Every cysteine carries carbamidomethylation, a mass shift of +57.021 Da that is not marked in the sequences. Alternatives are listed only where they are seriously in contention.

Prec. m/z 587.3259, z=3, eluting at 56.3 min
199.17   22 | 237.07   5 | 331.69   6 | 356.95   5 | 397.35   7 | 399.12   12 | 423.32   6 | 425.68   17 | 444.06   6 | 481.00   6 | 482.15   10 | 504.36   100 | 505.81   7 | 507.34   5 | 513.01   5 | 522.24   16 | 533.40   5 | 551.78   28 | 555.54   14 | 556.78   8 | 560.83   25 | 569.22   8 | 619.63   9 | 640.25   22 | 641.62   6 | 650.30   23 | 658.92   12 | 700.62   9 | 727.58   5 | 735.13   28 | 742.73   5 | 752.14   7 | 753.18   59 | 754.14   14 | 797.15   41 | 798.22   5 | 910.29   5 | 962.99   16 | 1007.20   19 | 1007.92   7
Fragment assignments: 423.32 (y3) | 522.24 (y4) | 650.30 (y5) | 797.15 (y6) | 399.12 (y6++) | 910.29 (y7) | 1007.20 (y8) | 504.36 (y8++) | 560.83 (y9++) | 658.92 (y11++) | 752.14 (y12++) | 444.06 (b4) | 640.25 (b6) | 753.18 (b7) | 425.68 (b8++) | 482.15 (b9++) | 555.54 (b10++) | 619.63 (b11++) | 551.78 (y9-H2O++) | 754.14 (b7 13C) | 798.22 (y6 13C)
Possible sequences:
#1 LGSWPVLPIFQVM[+15.9949]EK | 0.99
PTMs: oxidation on M13; Calculated mass: 1758.9379 Da; Share of listed intensity explained: 73%; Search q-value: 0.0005; Species: Trichococcus patagoniensis; Precursor neutral mass: 1758.956 Da

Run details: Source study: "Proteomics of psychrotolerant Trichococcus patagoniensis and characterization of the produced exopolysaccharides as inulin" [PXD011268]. The analysed material came from Trichococcus patagoniensis. Experimental condition: strain: DSM 18806T; material: cells; treatment: growth at 30 °C; extract: French press lysate, in-gel tryptic digest; fraction: gel slice b. Proteolysis: trypsin. The instrument was LTQ Orbitrap, and the fragmentation method was CID. Fragment tolerance: 0.5 m/z.